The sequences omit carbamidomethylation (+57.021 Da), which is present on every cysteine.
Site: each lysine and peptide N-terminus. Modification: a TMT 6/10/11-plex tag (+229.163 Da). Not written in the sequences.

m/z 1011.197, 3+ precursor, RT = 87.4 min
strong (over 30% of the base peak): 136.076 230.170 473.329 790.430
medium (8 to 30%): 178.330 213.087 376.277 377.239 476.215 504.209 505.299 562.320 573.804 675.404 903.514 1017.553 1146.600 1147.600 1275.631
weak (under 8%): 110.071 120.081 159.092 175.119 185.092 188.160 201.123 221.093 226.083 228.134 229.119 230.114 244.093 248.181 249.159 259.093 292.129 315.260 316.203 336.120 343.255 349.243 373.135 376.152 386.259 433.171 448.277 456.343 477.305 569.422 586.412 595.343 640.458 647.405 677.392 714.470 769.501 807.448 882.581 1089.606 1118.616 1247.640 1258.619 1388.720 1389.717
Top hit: FQGLDLNEELYLGGYPDYGAIPK at M+1 - 0.50 / something else - 0.50
Precursor neutral mass: 3030.569 Da (M+1 peak)
Labelled peaks: 376.277: y1+, 473.329: y2+, 586.412: y3+, 714.470: y5+, 1089.606: y8+, 377.239: b1+, 505.299: b2+, 562.320: b3+, 675.404: b4+, 790.430: b5+, 903.514: b6+, 1017.553: b7+, 1146.600: b8+, 1275.631: b9+, 1388.720: b10+, 1258.619: b9-NH3+, 349.243: a1+, 477.305: a2+, 647.405: a4+, 1247.640: a9+, 185.092: int(PD-CO), 201.123: int(LD-CO), 213.087: int(PD), 221.093: int(GY), 226.083: int(NE-H2O), 228.134: int(LN), 229.119: int(LD), 244.093: int(NE), 259.093: int(EE), 292.129: int(YGA), 336.120: int(DYG), 373.135: int(NEE), 376.152: int(YPD), 433.171: int(GYPD), 504.209: int(PDYGA), 120.081: Imm-F, 136.076: Imm-Y, 230.170: whole tag, 1147.600: b8+ M+1, 1389.717: b10+ M+1

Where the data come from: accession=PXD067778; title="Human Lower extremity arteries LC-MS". organism=Homo sapiens. Lower extremity artery tissue from amputations; proteins digested and TMT6-labelled, pooled, analysed by LC-MS/MS on a TripleTOF 5600 with a 95 min gradient, two repeat injections. Experimental condition: material: lower extremity artery. The peptides come from proteins digested with trypsin. The instrument in this experiment was TripleTOF 5600; ions were fragmented by HCD.